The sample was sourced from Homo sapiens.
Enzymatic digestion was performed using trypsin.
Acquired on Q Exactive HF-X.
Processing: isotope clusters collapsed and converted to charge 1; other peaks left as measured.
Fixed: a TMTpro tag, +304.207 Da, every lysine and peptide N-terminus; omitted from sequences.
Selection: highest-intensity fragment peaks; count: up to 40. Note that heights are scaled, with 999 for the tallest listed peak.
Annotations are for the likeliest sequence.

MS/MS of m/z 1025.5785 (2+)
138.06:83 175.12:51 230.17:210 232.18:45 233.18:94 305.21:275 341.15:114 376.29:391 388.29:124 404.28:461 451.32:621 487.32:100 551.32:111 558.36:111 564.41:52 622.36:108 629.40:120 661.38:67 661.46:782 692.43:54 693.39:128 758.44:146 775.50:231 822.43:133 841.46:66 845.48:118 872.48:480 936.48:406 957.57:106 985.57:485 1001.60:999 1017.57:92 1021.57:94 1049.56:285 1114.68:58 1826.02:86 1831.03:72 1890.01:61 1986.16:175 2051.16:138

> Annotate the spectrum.
305.21 is intact tag; 341.15 is int PEN; 376.29 is a1; 404.28 is b1; 451.32 is y1; 487.32 is b2-CH4SO; 551.32 is b2; 558.36 is b3-CH4SO; 564.41 is y2; 622.36 is b3; 629.40 is b4-CH4SO; 661.46 is y3; 693.39 is b4; 758.44 is b5-CH4SO; 775.50 is y4; 822.43 is b5; 872.48 is b6-CH4SO; 936.48 is b6; 985.57 is b7-CH4SO; 1001.60 is y6; 1021.57 is a7; 1049.56 is b7; 1114.68 is y7

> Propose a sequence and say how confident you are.
VM[+15.9949]AAENIPENPLK
Confidence: secure
Next best: none

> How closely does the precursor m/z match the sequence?
m/z (calc) = 1025.5786; error = -0.1 ppm.

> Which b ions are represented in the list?
b1, b2, b3, b4, b5, b6 and b7.

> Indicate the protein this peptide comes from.
Signal transducer and activator of transcription 1-alpha/beta (STAT1, P42224), residues 653 to 665.